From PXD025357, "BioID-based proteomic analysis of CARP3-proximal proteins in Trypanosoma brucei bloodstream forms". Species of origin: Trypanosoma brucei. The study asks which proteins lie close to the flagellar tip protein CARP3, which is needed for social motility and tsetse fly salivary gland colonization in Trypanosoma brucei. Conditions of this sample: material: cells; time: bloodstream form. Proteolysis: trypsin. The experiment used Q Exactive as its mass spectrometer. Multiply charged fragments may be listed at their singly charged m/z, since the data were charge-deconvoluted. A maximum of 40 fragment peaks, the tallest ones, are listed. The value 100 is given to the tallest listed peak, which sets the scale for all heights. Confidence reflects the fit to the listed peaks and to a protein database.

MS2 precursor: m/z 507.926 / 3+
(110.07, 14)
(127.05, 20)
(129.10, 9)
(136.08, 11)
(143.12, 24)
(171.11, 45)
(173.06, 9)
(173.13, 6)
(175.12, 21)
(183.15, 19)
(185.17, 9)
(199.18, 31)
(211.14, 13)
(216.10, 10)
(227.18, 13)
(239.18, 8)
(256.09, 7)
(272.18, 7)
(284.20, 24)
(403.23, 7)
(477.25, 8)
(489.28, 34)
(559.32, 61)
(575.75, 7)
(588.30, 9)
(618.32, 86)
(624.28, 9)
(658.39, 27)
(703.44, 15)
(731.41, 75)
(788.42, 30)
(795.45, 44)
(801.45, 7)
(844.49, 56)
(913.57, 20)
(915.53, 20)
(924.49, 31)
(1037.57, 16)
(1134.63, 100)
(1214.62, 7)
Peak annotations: Imm-H (110.07) | b2 (173.06) | y1 (175.12) | b3-H2O (256.09) | y3 (403.23) | int(PLEH) (477.25) | y5 (559.32) | y6 (658.39) | y7 (795.45) | y8 (924.49) | y9 (1037.57) | y10 (1134.63)
Suggested sequence: GDTNPLEHVGVVER [0.99]
Mods: none
Formula: C64H104N20O23
Theoretical neutral mass: 1520.7583 Da
Intensity explained: 35%
Precursor neutral mass: 1520.756 Da
Termini: one end was not made by the enzyme